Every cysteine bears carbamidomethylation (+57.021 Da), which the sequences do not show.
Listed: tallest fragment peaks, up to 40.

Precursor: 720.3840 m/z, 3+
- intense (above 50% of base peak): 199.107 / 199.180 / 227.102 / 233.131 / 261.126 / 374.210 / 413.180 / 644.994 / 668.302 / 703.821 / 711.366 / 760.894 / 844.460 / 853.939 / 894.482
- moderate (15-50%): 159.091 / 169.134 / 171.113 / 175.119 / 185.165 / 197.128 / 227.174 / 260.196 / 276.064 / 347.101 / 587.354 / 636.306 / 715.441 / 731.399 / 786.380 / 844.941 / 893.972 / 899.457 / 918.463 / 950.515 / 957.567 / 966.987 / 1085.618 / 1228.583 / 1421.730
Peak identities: 587.354 y5 | 715.441 y6 | 957.567 y8 | 1421.730 y12 | 711.366 y12(2+) | 760.894 y13(2+) | 853.939 y14(2+) | 918.463 y15(2+) | 966.987 y16(2+) | 644.994 y16(3+) | 227.174 b2 | 844.941 y14-H2O(2+) | 199.180 a2 | 413.180 int PEW | 159.091 immonium W
Best hit: ILPEWVGYDEEIKALQQK
Certainty: fairly confident, 90%
Formula: C100H155N23O30
Calculated monoisotopic mass: 2158.1310 Da
Explained intensity: 39%
Backbone bonds with an ion: 8 of 17
Precursor neutral mass: 2158.130 Da
Order not fixed by the main ion series: G7-E10, E11-I12, A14-K18

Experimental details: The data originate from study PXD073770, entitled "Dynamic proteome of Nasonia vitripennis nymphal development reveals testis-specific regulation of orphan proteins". The origin of the sample is Nasonia vitripennis. The protein sample was treated with trypsin for digestion. Spectra from Q Exactive HF.